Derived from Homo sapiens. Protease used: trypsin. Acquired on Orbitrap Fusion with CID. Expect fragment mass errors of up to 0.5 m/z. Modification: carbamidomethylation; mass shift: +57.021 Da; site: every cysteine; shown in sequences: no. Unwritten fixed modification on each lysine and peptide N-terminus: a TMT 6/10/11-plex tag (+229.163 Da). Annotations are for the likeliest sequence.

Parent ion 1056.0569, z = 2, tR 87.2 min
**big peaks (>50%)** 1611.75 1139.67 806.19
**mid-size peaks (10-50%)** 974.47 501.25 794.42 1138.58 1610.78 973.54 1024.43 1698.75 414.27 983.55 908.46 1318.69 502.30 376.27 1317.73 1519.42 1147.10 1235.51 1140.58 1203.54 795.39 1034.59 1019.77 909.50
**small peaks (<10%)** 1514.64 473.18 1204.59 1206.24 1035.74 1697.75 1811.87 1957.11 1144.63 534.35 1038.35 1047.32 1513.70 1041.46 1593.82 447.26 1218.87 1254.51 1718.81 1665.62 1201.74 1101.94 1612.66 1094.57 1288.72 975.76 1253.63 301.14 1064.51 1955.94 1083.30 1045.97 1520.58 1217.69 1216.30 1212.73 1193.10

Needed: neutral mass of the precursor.
By the relation M = (m/z − 1.00728) × 2, M is 2110.099 Da.

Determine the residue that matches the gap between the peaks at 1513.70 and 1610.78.
A difference of 97.08 is observed; it matches proline (P), residue mass 97.05.

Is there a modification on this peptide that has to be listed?
Nope.

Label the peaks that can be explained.
376.27 [y1 +K], 447.26 [y2 +A], 534.35 [y3 +S], 794.42 [y5 +PY], 908.46 [y6 +N], 1138.58 [y8 +TE], 1253.63 [y9 +D], 1513.70 [y11 +PY], 1610.78 [y12 +P], 806.19 [y12++], 1697.75 [y13 +S], 301.14 [b1 +A], 414.27 [b2 +L], 501.25 [b3 +S], 973.54 [b7], 1203.54 [b9 +TE], 1317.73 [b10 +N], 1235.51 [y9-H2O], 1593.82 [y12-NH3], 1718.81 [b14-NH3], 473.18 [a3], 1047.32 [p-H2O++], 502.30 [b3 isotope], 795.39 [y5 isotope], 909.50 [y6 isotope], 1204.59 [b9 isotope]

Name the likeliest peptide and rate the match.
ALSPPYDTENPYSAK (0.99)